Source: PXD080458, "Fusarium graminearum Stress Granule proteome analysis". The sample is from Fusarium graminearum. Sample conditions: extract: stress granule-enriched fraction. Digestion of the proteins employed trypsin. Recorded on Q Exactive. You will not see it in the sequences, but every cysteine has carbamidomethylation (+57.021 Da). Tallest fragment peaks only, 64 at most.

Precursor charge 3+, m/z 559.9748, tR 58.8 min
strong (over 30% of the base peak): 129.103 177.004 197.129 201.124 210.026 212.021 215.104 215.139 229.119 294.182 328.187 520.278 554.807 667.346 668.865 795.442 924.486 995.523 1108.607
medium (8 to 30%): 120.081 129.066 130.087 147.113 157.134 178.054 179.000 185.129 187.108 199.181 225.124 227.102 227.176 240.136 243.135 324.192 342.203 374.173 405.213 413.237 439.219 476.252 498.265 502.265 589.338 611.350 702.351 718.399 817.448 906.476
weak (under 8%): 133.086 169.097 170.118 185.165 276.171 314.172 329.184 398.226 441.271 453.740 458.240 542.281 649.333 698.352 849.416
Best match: EIVDIIAEKFPEFK
Certainty: confident
Alternatives: none in contention
Modified residues: none | Intensity explained: 74% | Bonds covered: 11 of 13 | Precursor neutral mass: 1676.903 Da
Fragment annotation: 120.081 is imm(F), 129.103 is y1-H2O, 130.087 is y1-NH3, 147.113 is y1, 157.134 is int. IA-CO, 185.129 is int. IA, 187.108 is int. VD-CO, 199.181 is int. II-CO, 201.124 is int. DI-CO, 215.104 is int. VD, 215.139 is a2, 225.124 is b2-H2O, 227.102 is int. PE, 227.176 is int. II, 229.119 is int. DI, 243.135 is b2, 276.171 is y2-H2O, 294.182 is y2, 314.172 is int. IAE, 324.192 is b3-H2O, 328.187 is int. IVD, 329.184 is int. AEK, 342.203 is b3, 374.173 is int. FPE, 398.226 is y6++, 405.213 is y3-H2O, 439.219 is b4-H2O, 441.271 is int. IVDI, 453.740 is y7-H2O++, 476.252 is int. AEKF, 498.265 is y8++, 502.265 is y4-H2O, 520.278 is y4, 554.807 is y9++, 611.350 is y10++, 649.333 is y5-H2O, 667.346 is y5, 668.865 is y11++, 718.399 is y12++, 795.442 is y6, 906.476 is y7-H2O, 924.486 is y7, 995.523 is y8, 1108.607 is y9